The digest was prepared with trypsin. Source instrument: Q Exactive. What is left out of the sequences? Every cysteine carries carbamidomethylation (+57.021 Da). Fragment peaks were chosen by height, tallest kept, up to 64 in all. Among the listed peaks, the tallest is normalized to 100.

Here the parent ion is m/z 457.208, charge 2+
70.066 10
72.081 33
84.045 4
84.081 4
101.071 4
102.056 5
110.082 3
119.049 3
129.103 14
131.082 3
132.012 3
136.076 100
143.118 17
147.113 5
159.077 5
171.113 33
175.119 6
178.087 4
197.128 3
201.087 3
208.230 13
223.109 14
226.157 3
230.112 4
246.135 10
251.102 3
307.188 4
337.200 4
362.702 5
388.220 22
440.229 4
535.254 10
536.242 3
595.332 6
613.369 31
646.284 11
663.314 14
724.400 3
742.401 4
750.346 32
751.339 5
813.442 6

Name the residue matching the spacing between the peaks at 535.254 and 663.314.
The residue mass of glutamine (Q) is 128.059, which matches the gap of 128.060.

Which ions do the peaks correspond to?
* 147.113 = y1 +K
* 535.254 = y4 +CVE
* 663.314 = y5 +Q
* 750.346 = y6 +S
* 251.102 = b2 +YS
* 129.103 = y1-H2O
* 646.284 = y5-NH3
* 223.109 = a2
* 72.081 = imm V
* 84.045 = imm E-H2O
* 84.081 = imm K-NH3
* 101.071 = imm Q
* 102.056 = imm E
* 136.076 = imm Y

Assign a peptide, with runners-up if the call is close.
{"YSQCVEK": "90%"}

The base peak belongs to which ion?
Assignment for m/z 136.076: imm Y, i.e. the immonium ion of tyrosine.

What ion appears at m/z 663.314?
m/z 663.314 represents y5, namely the last 5 residues (QCVEK), charge 1+.